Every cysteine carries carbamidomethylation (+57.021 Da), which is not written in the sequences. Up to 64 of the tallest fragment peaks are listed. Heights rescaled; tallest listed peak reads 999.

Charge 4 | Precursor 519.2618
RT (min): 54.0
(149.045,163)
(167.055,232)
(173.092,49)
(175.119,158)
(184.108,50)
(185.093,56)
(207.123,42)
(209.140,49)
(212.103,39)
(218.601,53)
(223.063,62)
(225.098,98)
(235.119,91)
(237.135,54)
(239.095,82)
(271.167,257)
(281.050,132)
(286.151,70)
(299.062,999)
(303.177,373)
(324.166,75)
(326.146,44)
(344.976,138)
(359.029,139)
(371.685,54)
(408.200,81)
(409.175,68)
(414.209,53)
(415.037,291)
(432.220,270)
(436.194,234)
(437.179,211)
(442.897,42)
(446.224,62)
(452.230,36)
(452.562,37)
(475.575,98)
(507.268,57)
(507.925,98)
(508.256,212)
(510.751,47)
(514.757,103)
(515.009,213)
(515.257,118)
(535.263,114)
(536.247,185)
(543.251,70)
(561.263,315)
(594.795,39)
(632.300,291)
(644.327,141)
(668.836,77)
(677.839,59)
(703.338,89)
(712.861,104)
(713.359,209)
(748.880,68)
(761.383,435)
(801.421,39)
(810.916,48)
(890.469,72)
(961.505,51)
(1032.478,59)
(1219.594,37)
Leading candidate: QTSHVPHVRPMTAAEEQR
Confidence: near certain, 99%
Mods: none; Theoretical neutral mass: 2073.0174 Da; Mass error: +0.3 ppm; Share of listed intensity explained: 57%; From protein: Phosphatidylethanolamine-binding protein (LtaPh_3218800, A0A640KQW7); Position in protein: 396-413; Species: Leishmania tarentolae; Neutral mass: 2073.018 Da
Annotation: internal-TA (173.092), y1+ (175.119), internal-PH-CO (207.123), internal-HV-CO (209.140), b2-H2O+ (212.103), b4-H2O++ (218.601), internal-SH (225.098), internal-PH (235.119), internal-HV (237.135), y2-NH3+ (286.151), y2+ (303.177), internal-SHV (324.166), internal-TSH (326.146), y3-H2O+ (414.209), y3+ (432.220), b4-H2O+ (436.194), b4-NH3+ (437.179), y12+++ (475.575), y13+++ (507.925), precursor-H2O++++ (514.757), precursor-NH3++++ (515.009), precursor-NH3++++ isotope (515.257), b5-H2O+ (535.263), b5-NH3+ (536.247), y4-H2O+ (543.251), y4+ (561.263), y10++ (594.795), y5+ (632.300), y11++ (644.327), b12-NH3++ (677.839), y6+ (703.338), y12++ (712.861), b13-NH3++ (713.359), b14-NH3++ (748.880), y13++ (761.383), y14++ (810.916), y9+ (1032.478)

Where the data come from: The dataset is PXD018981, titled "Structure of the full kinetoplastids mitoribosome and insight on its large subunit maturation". The study's record names Leishmania tarentolae and Trypanosoma cruzi cruzi. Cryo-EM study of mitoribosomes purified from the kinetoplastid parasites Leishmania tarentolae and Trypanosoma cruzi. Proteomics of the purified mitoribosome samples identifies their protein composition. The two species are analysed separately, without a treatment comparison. Proteins were subjected to digestion with trypsin. Acquired on Q Exactive.